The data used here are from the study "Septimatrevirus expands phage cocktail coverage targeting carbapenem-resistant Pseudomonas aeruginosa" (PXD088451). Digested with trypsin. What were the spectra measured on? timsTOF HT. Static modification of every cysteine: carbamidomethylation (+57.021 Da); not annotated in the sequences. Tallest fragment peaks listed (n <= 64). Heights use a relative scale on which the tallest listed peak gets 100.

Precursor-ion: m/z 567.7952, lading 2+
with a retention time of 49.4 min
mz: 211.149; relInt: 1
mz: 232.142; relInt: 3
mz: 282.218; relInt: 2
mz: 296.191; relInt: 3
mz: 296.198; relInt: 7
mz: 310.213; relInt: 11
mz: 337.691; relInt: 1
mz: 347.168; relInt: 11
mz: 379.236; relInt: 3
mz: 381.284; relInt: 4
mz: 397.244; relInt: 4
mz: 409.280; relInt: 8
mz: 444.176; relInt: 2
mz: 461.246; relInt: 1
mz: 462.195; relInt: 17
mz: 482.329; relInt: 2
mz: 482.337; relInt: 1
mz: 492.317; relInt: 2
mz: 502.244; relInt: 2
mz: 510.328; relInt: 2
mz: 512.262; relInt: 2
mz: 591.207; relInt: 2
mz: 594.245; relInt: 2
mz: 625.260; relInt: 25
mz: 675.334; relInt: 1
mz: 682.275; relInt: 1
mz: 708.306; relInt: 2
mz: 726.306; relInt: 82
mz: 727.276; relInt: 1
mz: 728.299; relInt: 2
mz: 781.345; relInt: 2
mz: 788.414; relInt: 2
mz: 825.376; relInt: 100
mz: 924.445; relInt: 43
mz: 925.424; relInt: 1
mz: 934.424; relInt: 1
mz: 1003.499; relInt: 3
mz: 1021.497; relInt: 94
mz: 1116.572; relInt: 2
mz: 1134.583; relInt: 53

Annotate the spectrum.
232.142 [y2] | 347.168 [y3] | 462.195 [y4] | 625.260 [y5] | 726.306 [y6] | 825.376 [y7] | 924.445 [y8] | 1021.497 [y9] | 310.213 [b3] | 409.280 [b4] | 510.328 [b5] | 788.414 [b7] | 502.244 [y9-H2O++] | 492.317 [b5-H2O] | 282.218 [a3] | 381.284 [a4] | 482.337 [a5] | 1134.583 [precursor] | 296.198 [int(PVV)] | 397.244 [int(PVVT)] | 675.334 [int(PVVTYN(deam))]

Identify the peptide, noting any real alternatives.
- LPVVTYN(deam)DGR [99%]

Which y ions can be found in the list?
y2, y3, y4, y5, y6, y7, y8 and y9.